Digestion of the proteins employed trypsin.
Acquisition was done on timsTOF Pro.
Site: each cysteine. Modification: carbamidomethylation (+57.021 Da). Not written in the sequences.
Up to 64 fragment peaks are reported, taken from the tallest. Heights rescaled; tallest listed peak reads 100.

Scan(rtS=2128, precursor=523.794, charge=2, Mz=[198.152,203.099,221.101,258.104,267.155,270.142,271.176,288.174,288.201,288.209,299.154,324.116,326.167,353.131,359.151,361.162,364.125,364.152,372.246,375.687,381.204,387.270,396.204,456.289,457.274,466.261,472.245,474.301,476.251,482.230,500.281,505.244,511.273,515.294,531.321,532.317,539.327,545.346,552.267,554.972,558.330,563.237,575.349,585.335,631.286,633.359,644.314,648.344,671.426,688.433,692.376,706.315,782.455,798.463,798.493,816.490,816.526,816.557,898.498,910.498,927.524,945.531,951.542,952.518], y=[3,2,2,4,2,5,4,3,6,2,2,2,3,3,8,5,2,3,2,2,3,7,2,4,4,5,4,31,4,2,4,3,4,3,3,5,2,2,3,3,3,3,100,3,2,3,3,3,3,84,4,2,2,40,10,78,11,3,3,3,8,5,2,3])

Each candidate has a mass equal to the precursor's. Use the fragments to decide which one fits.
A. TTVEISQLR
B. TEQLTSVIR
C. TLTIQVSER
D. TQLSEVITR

TEQLTSVIR, labeled B.

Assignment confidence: 99%
Peaks accounted for: 203.099: a(2); 271.176: y(2)-NH3; 288.174: y(5) 2+; 288.201: y(2); 359.151: b(3); 387.270: y(3); 456.289: y(4)-H2O; 457.274: y(4)-NH3; 472.245: b(4); 474.301: y(4); 575.349: y(5); 688.433: y(6); 816.490: y(7); 927.524: y(8)-H2O; 945.531: y(8)